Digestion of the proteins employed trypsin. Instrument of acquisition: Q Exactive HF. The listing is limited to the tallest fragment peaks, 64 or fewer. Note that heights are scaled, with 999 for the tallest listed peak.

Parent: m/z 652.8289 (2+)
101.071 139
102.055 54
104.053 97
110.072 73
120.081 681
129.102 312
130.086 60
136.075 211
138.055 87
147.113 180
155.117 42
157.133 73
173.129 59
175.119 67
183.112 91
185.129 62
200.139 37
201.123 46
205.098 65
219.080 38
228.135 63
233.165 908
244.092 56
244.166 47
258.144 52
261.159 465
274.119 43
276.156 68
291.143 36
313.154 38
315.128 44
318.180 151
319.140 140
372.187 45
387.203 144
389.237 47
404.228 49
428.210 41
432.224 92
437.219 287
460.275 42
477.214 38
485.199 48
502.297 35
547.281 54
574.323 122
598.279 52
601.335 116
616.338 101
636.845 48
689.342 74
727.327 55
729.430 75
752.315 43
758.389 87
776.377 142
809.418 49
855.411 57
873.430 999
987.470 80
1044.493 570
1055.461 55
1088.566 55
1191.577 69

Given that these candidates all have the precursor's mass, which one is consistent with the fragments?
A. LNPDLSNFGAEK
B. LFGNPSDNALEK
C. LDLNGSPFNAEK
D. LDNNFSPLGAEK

Answer: B (LFGNPSDNALEK).

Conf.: very strong
Fragment assignments: 102.055 Imm-E; 120.081 Imm-F; 129.102 y1-H2O; 130.086 y1-NH3; 147.113 y1; 157.133 internal AL-CO; 185.129 internal AL; 205.098 internal FG; 233.165 a2; 258.144 y2-H2O; 261.159 b2; 276.156 y2; 318.180 b3; 319.140 internal FGN; 389.237 y3; 404.228 a4; 428.210 y8-H2O++; 432.224 b4; 437.219 y8++; 460.275 y4; 485.199 internal PSDNA; 574.323 y5; 598.279 internal PSDNAL; 689.342 y6; 776.377 y7; 855.411 y8-H2O; 873.430 y8; 987.470 y9; 1044.493 y10